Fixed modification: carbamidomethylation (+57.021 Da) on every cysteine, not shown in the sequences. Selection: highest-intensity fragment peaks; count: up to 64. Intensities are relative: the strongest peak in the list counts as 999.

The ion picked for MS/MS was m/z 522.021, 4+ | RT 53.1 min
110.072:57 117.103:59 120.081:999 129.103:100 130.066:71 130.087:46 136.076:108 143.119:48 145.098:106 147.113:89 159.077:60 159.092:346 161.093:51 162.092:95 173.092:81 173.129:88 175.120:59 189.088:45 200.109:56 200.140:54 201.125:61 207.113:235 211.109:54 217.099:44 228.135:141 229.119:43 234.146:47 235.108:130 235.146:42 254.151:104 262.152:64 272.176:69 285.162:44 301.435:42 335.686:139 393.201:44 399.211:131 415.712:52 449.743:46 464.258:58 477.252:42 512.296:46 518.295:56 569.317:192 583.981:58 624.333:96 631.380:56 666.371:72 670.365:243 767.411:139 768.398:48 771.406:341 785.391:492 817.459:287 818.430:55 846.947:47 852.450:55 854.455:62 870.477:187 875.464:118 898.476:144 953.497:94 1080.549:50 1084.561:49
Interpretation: FSTGANRPGIWIDTGIHSR
Reliability: 0.50
Could also be: FSTGANRPGIWIDTGLHSR (0.50)
These differ only by I and L, which have the same mass.
What each peak is (top candidate):
- 175.12: y1
- 262.15: y2
- 399.21: y3
- 200.11: y3++
- 512.30: y4
- 569.32: y5
- 285.16: y5++
- 670.37: y6
- 335.69: y6++
- 785.39: y7
- 393.20: y7++
- 898.48: y8
- 449.74: y8++
- 1084.56: y9
- 846.95: y15++
- 875.46: y16++
- 583.98: y16+++
- 235.11: b2
- 217.10: b2-H2O
- 207.11: a2
- 159.08: internal TG
- 161.09: internal ST-CO
- 189.09: internal ST
- 201.13: internal ID-CO
- 229.12: internal ID
- 110.07: imm(H)
- 120.08: imm(F)
- 159.09: imm(W)

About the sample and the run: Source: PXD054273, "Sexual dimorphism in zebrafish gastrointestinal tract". Organism of origin: Danio rerio. Recorded for this sample: material: gastrointestinal tract. Proteolysis: trypsin. Instrument = Q Exactive HF; fragmentation = HCD.